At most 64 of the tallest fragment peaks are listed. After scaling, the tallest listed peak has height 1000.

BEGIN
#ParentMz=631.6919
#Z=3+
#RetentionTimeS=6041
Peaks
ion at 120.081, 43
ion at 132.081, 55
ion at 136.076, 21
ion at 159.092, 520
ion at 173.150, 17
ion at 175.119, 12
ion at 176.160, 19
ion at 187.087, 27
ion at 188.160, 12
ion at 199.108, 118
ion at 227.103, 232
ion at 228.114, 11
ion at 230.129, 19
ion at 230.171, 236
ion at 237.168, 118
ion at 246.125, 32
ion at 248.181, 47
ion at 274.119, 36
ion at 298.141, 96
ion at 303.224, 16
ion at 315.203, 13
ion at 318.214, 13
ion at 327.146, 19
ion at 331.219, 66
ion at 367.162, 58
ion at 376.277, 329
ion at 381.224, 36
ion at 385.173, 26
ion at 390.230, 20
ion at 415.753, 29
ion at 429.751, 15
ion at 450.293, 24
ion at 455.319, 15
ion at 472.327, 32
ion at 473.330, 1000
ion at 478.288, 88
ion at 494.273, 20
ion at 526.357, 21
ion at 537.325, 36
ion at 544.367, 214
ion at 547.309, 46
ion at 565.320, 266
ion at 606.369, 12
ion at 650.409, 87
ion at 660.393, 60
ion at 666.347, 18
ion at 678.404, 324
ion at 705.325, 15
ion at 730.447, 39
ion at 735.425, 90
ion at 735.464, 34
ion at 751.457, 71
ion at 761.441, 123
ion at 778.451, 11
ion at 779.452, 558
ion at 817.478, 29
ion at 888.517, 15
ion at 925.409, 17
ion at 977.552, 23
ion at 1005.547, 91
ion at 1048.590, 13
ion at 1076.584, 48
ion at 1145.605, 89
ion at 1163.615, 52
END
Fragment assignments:
376.277 → y1
473.330 → y2
237.168 → y2(2+)
544.367 → y3
730.447 → y4
817.478 → y5
888.517 → y6
331.219 → b1
478.288 → b2
565.320 → b3
678.404 → b4
779.452 → b5
1005.547 → b7
1076.584 → b8
1163.615 → b9
455.319 → y2-H2O
526.357 → y3-H2O
547.309 → b3-H2O
660.393 → b4-H2O
761.441 → b5-H2O
1145.605 → b9-H2O
303.224 → a1
450.293 → a2
537.325 → a3
650.409 → a4
751.457 → a5
977.552 → a7
1048.590 → a8
199.108 → int(TP)
227.103 → int(PE)
246.125 → int(SW-CO)
274.119 → int(SW)
298.141 → int(PEA)
385.173 → int(PEAS)
120.081 → immonium F
159.092 → immonium W
230.171 → whole tag
Best match: [+229.1629]-TFSLTPEASWAPK[+229.1629]
P(correct): 0.99
Modifications: a TMT 6/10/11-plex tag on the N-terminus and a TMT 6/10/11-plex tag on K13
Monoisotopic mass: 1892.0449 Da
Error: +4.7 ppm
Explained intensity: 88%
Backbone bonds with an ion: 11 of 12
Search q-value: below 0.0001
From protein: CD109 antigen (Cd109, Q8R422)
Residues: 518-530

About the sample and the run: Sampled organism(s): Mus musculus. Conditions of this sample: material: spinal cord, Triton X-100 insoluble fraction; extract: 0.5% Triton X-100 insoluble fraction. Proteins were subjected to digestion with trypsin. Data acquired on Orbitrap Fusion Lumos.